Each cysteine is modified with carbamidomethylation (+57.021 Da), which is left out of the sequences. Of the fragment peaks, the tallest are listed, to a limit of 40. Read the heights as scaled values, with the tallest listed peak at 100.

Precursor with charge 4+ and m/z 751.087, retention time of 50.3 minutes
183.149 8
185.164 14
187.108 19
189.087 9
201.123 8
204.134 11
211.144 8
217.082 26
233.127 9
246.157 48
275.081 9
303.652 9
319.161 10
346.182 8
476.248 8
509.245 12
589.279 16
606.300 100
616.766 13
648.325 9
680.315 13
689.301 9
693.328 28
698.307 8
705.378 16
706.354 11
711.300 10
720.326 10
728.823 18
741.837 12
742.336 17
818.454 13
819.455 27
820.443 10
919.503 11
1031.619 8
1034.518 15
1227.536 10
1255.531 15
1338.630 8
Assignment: M[+15.9949]KPTHTM[+15.9949]VNCWFCNQDTLVPYGNR, very likely
Calculated monoisotopic mass: 3000.3139 Da
Matched intensity: 37%
Backbone bonds with an ion: 8 of 23
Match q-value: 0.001
Protein: Transmembrane protein 201 (TMEM201, Q5SNT2)
Protein positions: 39-62
Taxon: Homo sapiens
Measured neutral mass: 3000.319 Da
Stretches of unproven order: M1-C10, W11-Q15, G22-R24
Peak identities: 606.300 = y5 | 705.378 = y6 | 589.279 = y5-NH3 | 1255.531 = y20-H2O++ | 1034.518 = y9 | 818.454 = y7 | 616.766 = b10++ | 509.245 = y4 | 919.503 = y8 | 303.652 = y5++ | 346.182 = y3

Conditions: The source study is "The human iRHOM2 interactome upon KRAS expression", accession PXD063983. Sample origin: Homo sapiens. Sample conditions: material: cells (anti-HA immunoprecipitate); genotype: empty vector; treatment: GFP control; medium: DMEM high glucose with 10% FBS; extract: anti-HA pull-down, on-bead tryptic digest. The protease used was trypsin. Run on Q Exactive, fragmented with HCD.